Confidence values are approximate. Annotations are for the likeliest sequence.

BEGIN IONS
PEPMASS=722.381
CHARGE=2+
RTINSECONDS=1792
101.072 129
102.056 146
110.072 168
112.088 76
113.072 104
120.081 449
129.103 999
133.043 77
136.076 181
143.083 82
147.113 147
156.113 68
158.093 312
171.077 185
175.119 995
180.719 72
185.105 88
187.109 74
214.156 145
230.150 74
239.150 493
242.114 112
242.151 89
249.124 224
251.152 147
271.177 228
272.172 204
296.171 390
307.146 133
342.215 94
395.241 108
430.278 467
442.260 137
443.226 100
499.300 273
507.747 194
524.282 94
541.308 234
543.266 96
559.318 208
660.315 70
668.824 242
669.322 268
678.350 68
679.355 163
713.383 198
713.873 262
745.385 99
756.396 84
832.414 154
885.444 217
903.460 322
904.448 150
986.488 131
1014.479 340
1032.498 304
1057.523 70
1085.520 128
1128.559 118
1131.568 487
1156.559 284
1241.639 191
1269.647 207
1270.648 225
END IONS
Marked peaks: 175.12 (y1+), 430.28 (y4+), 559.32 (y5+), 745.39 (y7+), 832.41 (y8+), 903.46 (y9+), 1032.50 (y10+), 1131.57 (y11+), 541.31 (b4+), 756.40 (b7+), 885.44 (b8+), 443.23 (b8++), 1014.48 (b9+), 507.75 (b9++), 1085.52 (b10+), 543.27 (b10++), 1156.56 (b11+), 1269.65 (b12+), 158.09 (y1-NH3+), 271.18 (y2-NH3+), 342.22 (y3-NH3+), 1270.65 (y12-NH3+), 296.17 (b2-NH3+), 395.24 (b3-NH3+), 524.28 (b4-NH3+), 129.10 (a1+), 986.49 (a9+), 1057.52 (a10+), 1128.56 (a11+), 713.38 (prec-H2O++), 713.87 (prec-NH3++), 143.08 (int. AA), 102.06 (immonium E), 112.09 (immonium R-NH3)
Top hit: (+57.02)-VRVEASGEEAALR - 0.65
Neutral mass: 1442.747 Da

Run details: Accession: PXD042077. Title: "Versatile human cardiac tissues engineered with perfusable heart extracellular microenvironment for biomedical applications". Taxon: Sus scrofa domesticus. enzyme=trypsin. MS2 spectra: HCD, acquired on Q Exactive HF.